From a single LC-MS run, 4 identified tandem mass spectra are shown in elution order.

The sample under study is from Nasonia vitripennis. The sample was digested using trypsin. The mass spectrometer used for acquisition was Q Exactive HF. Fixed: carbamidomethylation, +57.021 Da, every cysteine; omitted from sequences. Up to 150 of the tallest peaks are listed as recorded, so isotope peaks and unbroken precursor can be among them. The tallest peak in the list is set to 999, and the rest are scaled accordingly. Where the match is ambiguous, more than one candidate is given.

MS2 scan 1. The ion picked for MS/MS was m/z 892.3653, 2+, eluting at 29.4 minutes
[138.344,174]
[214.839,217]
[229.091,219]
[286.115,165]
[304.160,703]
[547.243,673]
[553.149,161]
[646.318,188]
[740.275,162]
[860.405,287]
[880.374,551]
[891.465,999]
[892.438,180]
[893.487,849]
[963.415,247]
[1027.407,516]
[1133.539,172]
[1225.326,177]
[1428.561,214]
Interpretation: NNGADDAVM(+15.99)SM(+15.99)VGADER (probable, 90%)
Fragment annotation: b2 (229.091), b3 (286.115), y2 (304.160), y5 (547.243), y6 (646.318), b8-17 (740.275), y8 (880.374), y9-64 (963.415), y9 (1027.407)

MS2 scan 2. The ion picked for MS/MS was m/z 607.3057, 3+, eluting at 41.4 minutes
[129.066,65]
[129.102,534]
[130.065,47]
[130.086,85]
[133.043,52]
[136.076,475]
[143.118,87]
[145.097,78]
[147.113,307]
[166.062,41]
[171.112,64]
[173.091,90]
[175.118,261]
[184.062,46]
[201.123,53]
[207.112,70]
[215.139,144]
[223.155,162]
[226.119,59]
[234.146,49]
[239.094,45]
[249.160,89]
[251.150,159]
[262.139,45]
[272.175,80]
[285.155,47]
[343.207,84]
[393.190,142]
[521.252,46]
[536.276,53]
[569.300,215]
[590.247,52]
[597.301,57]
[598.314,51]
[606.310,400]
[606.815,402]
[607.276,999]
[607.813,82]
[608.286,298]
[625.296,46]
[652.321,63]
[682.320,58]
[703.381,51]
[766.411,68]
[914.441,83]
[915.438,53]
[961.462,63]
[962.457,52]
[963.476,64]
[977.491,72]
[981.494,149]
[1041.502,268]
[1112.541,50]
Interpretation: ATAVDIHAPVM(+15.99)EPEPAR (probable, 90%)
Fragment annotation: a2 (145.097), b2 (173.091), y1 (175.118), b3-18 (226.119), y5^2 (285.155), y3 (343.207), y9^2 (521.252), y5 (569.300), y11^2 (625.296), y9 (1041.502), y10 (1112.541)

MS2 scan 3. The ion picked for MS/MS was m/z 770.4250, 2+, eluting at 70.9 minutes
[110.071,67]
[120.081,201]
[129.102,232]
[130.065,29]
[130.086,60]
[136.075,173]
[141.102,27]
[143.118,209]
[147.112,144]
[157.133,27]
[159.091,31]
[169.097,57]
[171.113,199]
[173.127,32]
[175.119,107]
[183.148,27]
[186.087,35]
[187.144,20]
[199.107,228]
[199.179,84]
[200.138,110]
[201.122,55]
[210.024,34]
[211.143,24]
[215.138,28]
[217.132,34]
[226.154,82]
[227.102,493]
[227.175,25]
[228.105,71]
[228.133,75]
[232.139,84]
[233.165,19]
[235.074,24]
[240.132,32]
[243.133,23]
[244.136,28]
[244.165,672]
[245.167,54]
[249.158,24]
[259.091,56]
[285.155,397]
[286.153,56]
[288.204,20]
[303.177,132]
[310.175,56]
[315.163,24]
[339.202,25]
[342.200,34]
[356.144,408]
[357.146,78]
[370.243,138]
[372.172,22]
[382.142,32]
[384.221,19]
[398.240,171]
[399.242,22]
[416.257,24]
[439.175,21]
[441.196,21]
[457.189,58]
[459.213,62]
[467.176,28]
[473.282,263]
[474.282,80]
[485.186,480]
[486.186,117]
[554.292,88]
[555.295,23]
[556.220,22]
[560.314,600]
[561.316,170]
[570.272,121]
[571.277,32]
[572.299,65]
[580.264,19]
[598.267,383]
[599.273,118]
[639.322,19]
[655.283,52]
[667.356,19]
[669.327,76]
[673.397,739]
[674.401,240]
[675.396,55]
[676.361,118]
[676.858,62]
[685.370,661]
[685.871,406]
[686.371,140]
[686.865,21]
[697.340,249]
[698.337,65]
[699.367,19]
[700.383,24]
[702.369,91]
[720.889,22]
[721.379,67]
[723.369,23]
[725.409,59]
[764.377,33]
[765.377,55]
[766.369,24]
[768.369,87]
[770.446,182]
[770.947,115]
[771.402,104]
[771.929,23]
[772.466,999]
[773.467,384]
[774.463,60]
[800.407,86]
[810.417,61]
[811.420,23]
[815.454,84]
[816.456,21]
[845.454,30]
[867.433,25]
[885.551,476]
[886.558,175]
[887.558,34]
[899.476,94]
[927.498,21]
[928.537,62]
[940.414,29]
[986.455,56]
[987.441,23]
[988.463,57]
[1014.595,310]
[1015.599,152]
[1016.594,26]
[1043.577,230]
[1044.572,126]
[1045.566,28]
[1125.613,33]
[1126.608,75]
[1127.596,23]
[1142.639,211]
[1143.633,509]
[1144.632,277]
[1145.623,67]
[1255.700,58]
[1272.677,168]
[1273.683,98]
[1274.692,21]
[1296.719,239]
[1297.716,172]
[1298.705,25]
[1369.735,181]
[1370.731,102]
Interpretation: VAPEEEIVISGIAGR (secure, 99%)
Fragment annotation: internal AP-28 (141.102), a2 (143.118), internal AP (169.097), b2 (171.113), internal IS-28 (173.127), y1 (175.119), internal PE-28 (199.107), internal IS (201.122), internal EI-28 (215.138), internal PE (227.102), internal PE iso1 (228.105), y2 (232.139), internal EI (243.133), internal EE (259.091), y3-17 (286.153), y3 (303.177), internal EIV (342.200), internal PEE (356.144), internal PEE iso1 (357.146), y4 (416.257), y5 (473.282), y5 iso1 (474.282), internal PEEE (485.186), internal PEEE iso1 (486.186), y6 (560.314), y6 iso1 (561.316), internal PEEEI (598.267), internal PEEEI iso1 (599.273), b6 (655.283), y7 (673.397), y7 iso1 (674.401), y13-18^2 (676.361), y13-18^2 iso1 (676.858), y13^2 (685.370), y13^2 iso1 (685.871), y13^2 iso2 (686.371), internal PEEEIV (697.340), internal PEEEIV iso1 (698.337), y14^2 (720.889), b7 (768.369), y8 (772.466), y8 iso1 (773.467), y8 iso2 (774.463), y9 (885.551), y9 iso1 (886.558), y9 iso2 (887.558), y10 (1014.595), y10 iso1 (1015.599), y10 iso2 (1016.594), y11-18 (1125.613), y11-17 (1126.608), y11 (1143.633), y11 iso1 (1144.632), y12 (1272.677), y12 iso1 (1273.683), y12 iso2 (1274.692), y13 (1369.735), y13 iso1 (1370.731)
Further peaks fit a co-eluting peptide: GINIVDIITNKDPK, charge 2, m/z 770.45; its peaks: y1 (147.112), y2 (244.165), b3 (285.155), b4 (398.240), y9 (1043.577), y10 (1142.639), b12 (1296.719)

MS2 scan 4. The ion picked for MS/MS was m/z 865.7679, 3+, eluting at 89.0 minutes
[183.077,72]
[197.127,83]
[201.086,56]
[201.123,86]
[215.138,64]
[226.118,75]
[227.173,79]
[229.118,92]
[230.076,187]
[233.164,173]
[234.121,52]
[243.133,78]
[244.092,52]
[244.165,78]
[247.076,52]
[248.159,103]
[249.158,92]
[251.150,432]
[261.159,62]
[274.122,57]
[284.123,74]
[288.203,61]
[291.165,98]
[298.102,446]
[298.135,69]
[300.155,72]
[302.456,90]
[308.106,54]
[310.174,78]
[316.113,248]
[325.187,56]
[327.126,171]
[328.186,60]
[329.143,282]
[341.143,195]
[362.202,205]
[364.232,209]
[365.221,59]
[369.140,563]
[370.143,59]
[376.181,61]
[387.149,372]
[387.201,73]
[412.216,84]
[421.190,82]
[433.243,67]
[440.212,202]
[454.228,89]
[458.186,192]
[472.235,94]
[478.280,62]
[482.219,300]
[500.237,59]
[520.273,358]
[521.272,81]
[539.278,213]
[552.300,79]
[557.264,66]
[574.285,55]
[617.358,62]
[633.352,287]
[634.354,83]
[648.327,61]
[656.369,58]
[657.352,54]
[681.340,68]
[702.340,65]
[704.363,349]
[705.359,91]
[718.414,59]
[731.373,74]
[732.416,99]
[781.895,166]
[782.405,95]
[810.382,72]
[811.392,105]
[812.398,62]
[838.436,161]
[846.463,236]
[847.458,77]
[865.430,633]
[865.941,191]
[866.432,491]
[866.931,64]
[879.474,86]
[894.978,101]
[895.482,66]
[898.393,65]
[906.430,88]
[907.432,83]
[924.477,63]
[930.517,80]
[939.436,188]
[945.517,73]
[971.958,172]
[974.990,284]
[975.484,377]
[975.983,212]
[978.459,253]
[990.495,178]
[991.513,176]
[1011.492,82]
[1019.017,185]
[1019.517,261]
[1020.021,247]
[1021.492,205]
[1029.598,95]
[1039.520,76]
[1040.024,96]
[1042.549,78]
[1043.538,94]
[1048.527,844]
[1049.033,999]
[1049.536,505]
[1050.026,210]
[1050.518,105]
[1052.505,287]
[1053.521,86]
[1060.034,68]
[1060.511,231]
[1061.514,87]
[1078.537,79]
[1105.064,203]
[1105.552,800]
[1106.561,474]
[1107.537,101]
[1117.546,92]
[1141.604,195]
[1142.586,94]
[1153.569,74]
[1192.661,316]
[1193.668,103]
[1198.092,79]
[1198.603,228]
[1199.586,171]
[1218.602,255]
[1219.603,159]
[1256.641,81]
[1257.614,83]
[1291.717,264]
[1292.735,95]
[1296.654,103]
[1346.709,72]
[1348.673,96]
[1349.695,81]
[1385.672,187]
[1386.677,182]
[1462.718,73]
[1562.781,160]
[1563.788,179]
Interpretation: EADAIFCLLTDKIDEEVLSAAGSK (secure, 99%)
Fragment annotation: b2-18 (183.077), b2 (201.086), y3 (291.165), b3-18 (298.102), internal DAI (300.155), b3 (316.113), y4 (362.202), b4-18 (369.140), b4-18 iso1 (370.143), b4 (387.149), internal CLL (387.201), internal IFC (421.190), y5 (433.243), a5 (472.235), b5-18 (482.219), b5 (500.237), y6 (520.273), y6 iso1 (521.272), y7 (633.352), y7 iso1 (634.354), y14^2 (731.373), y8 (732.416), y15^2 (781.895), y16^2 (838.436), y17^2 (894.978), y17^2 iso1 (895.482), y18^2 (974.990), y18^2 iso1 (975.484), y18^2 iso2 (975.983), y10 (990.495), y19-18^2 (1039.520), y19-18^2 iso1 (1040.024), y19^2 (1048.527), y19^2 iso1 (1049.033), y19^2 iso2 (1049.536), y20^2 (1105.064), b20^2 (1117.546), y22^2 (1198.092), y12 (1218.602), y12 iso1 (1219.603), y13 (1346.709), y15 (1562.781), y15 iso1 (1563.788)
Further peaks fit a co-eluting peptide: DPNIVYVLIPFDTPK, charge 2, m/z 865.97; its peaks: y2 (244.165), b3 (327.126), b4 (440.212), b5 (539.278), b6 (702.340), y9 (1029.598), y10 (1192.661), y11 (1291.717)